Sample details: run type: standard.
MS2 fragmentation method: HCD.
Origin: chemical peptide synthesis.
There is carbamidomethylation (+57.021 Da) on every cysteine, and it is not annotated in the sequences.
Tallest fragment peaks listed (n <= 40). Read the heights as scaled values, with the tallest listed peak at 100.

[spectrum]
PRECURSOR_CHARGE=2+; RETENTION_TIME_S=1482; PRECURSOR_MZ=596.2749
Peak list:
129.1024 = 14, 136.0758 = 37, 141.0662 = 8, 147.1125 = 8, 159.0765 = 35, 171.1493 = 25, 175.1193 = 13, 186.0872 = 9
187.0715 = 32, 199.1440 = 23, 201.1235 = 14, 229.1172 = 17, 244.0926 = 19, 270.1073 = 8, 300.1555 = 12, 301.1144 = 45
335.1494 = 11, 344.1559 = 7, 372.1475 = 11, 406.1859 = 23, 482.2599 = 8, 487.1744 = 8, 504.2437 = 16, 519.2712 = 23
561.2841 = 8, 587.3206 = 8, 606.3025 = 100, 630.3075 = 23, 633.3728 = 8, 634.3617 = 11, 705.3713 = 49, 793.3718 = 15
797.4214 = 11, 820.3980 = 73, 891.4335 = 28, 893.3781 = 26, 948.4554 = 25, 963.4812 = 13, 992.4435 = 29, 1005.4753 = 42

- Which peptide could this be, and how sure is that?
  DAGGADVSLACR, 0.99

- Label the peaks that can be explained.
  159.0765: a2; 175.1193: y1; 186.0872: int(AGG); 187.0715: b2; 201.1235: int(SL); 244.0926: b3; 301.1144: b4; 335.1494: y2; 344.1559: a5; 372.1475: b5; 406.1859: y3; 487.1744: b6; 519.2712: y4; 606.3025: y5; 705.3713: y6; 820.3980: y7; 891.4335: y8; 948.4554: y9; 1005.4753: y10

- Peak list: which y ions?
  y1, y2, y3, y4, y5, y6, y7, y8, y9 and y10.

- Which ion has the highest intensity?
  You are looking at y5 at m/z 606.3025, which corresponds to the last 5 residues (SLACR), charge 1+.

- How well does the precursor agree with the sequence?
  Computed m/z 596.2748, giving +0.2 ppm error.